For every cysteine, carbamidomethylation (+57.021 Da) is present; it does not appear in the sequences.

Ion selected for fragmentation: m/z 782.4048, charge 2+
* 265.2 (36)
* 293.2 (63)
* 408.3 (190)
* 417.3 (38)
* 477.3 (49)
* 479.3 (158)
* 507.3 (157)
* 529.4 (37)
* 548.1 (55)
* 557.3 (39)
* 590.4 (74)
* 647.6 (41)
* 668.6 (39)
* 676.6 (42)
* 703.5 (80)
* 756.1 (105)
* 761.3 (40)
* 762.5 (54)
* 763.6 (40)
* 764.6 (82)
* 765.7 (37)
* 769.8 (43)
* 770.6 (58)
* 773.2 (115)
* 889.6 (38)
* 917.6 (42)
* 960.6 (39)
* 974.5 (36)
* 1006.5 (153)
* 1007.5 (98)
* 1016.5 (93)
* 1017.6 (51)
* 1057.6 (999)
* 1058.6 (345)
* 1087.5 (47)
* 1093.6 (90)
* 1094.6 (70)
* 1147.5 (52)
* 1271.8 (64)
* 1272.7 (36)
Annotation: y4 = 477.3 | y5 = 590.4 | y6 = 703.5 | y7 = 889.6 | y8 = 960.6 | y9 = 1057.6 | y9(2+) = 529.4 | y11 = 1271.8 | b2 = 293.2 | b3 = 408.3 | b4 = 507.3 | b8 = 974.5 | b9 = 1087.5 | a2 = 265.2 | a4 = 479.3 | precursor-H2O(2+) = 773.2 | y9 M+1 = 1058.6 | y11 M+1 = 1272.7
Putative peptide: YEDVPAWILTQTK, probability 0.99
Chemical formula: C73H110N16O22 | Monoisotopic mass: 1562.7981 Da | Precursor error: -1.9 ppm | Intensity explained: 65% | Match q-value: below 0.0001

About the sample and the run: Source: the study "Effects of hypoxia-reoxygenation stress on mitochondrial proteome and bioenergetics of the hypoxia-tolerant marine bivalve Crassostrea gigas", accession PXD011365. Organism(s): Magallana gigas. Conditions of this sample: material: gill mitochondria; extract: phosphoprotein-enriched mitochondrial proteins. Enzymatic digestion was performed using trypsin. Fragment tolerance: 0.5 m/z.